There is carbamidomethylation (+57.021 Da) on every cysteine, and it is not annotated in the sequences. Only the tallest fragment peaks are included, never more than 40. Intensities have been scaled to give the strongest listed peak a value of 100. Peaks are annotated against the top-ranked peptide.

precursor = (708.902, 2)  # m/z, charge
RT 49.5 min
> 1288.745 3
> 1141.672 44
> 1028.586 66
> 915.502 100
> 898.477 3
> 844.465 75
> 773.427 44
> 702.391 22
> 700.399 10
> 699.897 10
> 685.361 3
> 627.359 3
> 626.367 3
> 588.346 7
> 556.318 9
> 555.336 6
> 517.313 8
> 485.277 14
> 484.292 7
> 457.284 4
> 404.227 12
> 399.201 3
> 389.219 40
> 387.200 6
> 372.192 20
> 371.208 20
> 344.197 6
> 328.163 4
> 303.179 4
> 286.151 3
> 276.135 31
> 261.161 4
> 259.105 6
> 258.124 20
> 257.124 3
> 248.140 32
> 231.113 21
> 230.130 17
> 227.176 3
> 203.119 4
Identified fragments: 303.18 y2 +QR, 404.23 y3 +T, 517.31 y4 +I, 588.35 y5 +A, 702.39 y6 +N, 773.43 y7 +A, 844.47 y8 +A, 915.50 y9 +A, 1028.59 y10 +L, 1141.67 y11 +L, 1288.75 y12 +F, 276.14 b2 +QF, 389.22 b3 +L, 286.15 y2-NH3, 387.20 y3-NH3, 685.36 y6-NH3, 898.48 y9-NH3, 258.12 b2-H2O, 259.11 b2-NH3, 371.21 b3-H2O, 372.19 b3-NH3, 484.29 b4-H2O, 485.28 b4-NH3, 555.34 b5-H2O, 556.32 b5-NH3, 626.37 b6-H2O, 248.14 a2, 699.90 p-H2O²⁺, 227.18 internal LL, 257.12 internal AAN, 261.16 internal FL, 328.16 internal AAAN, 700.40 p-H2O²⁺+i
ID: QFLLAAANAITQR
How sure: confident
Runners-up: -
Chemical formula: C63H105N19O18 | Share of listed intensity explained: 92% | Bond coverage: 11 of 12 | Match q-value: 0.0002 | Neutral mass: 1415.789 Da | Order taken from the database: Q12-R13

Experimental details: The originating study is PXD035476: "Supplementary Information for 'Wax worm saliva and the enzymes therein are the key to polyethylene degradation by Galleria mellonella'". Derived from Galleria mellonella. The study asks whether wax worm (Galleria mellonella larva) saliva and its enzymes oxidize and depolymerize polyethylene. Saliva proteins were profiled by shotgun proteomics, and fractions from size exclusion and ion exchange chromatography were analysed to narrow down candidate oxidases. The digestion used trypsin. Measured on Q Exactive HF.